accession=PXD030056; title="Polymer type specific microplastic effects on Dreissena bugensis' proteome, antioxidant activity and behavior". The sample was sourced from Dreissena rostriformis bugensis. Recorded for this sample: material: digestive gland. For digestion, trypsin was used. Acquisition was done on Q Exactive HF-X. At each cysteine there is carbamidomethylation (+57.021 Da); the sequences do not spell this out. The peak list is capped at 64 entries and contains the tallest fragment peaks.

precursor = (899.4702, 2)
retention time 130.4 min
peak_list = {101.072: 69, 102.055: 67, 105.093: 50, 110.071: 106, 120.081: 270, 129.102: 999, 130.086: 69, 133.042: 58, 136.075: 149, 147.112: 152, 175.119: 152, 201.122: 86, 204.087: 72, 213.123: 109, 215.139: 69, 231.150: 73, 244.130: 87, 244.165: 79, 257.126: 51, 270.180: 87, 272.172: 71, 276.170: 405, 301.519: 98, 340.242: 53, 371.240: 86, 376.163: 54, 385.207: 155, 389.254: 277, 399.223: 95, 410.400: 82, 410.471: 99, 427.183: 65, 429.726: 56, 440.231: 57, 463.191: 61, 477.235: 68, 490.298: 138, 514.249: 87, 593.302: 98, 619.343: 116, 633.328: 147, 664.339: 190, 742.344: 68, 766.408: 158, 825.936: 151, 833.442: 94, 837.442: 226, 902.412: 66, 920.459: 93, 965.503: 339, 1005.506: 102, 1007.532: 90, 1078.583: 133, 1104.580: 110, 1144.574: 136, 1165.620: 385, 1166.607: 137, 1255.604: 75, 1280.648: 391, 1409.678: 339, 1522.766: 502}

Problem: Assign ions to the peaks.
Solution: 175.12 is y1 +R; 490.30 is y4 +TTL; 619.34 is y5 +E; 766.41 is y6 +F; 837.44 is y7 +A; 965.50 is y8 +Q; 1078.58 is y9 +I; 1165.62 is y10 +S; 1280.65 is y11 +D; 1522.77 is y13 +LE; 825.94 is y14++ +K; 276.17 is b2 +FK; 389.25 is b3 +L; 633.33 is b5 +ED; 833.44 is b7 +SI; 1409.68 is b12; 371.24 is b3-H2O; 201.12 is int. SI; 215.14 is int. TL; 101.07 is Imm-Q; 102.06 is Imm-E; 120.08 is Imm-F

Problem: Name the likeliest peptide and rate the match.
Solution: FKLEDSIQAFETTLR, almost certain

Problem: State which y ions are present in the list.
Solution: y1, y4, y5, y6, y7, y8, y9, y10, y11, y13 and y14.

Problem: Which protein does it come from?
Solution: Sorbitol dehydrogenase (DPMN_113037, A0A9D4KHG1, Dreissena polymorpha), residues 322 to 336; it is shared, with other genes numbering 1.

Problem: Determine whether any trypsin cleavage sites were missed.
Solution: No cut occurred after K2, so the count is 1.